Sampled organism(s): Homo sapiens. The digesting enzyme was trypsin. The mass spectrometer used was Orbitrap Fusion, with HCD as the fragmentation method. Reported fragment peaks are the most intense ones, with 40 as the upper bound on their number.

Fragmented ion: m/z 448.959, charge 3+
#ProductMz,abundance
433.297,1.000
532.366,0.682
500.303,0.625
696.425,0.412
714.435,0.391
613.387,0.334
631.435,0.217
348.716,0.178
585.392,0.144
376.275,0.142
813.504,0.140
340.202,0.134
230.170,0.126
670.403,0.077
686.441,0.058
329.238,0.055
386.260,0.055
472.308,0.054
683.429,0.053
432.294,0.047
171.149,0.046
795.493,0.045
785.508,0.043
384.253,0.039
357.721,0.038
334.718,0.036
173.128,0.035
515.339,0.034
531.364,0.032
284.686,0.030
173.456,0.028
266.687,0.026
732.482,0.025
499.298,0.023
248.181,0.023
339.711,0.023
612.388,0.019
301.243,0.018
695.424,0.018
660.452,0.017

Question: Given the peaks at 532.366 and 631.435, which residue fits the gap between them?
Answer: A residue mass of 99.068, that of valine (V), matches the observed gap of 99.069.

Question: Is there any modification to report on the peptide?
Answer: Yes, this peptide carries a TMT 6/10/11-plex tag on the N-terminus and a TMT 6/10/11-plex tag on K9.

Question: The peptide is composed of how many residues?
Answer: The peptide has 9 residues.

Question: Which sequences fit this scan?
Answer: [TMT6plex]-VGNLTVVGK[TMT6plex], probability 99%

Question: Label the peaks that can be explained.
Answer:
* 376.28 = y1 +K[TMT6plex]
* 433.30 = y2 +G
* 532.37 = y3 +V
* 266.69 = y3^2
* 631.44 = y4 +V
* 732.48 = y5 +T
* 329.24 = b1 +[TMT6plex]-V
* 386.26 = b2 +G
* 500.30 = b3 +N
* 613.39 = b4 +L
* 714.44 = b5 +T
* 813.50 = b6 +V
* 515.34 = y3-NH3
* 696.43 = b5-H2O
* 795.49 = b6-H2O
* 301.24 = a1
* 472.31 = a3
* 585.39 = a4
* 686.44 = a5
* 785.51 = a6
* 230.17 = cleaved tag

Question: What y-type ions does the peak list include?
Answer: y1, y2, y3, y4 and y5.

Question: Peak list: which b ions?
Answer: b1, b2, b3, b4, b5 and b6.

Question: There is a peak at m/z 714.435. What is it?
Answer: The ion at m/z 714.435 is b5, corresponding to the first 5 residues (VGNLT), charge 1+.

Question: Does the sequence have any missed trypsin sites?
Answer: Zero missed sites.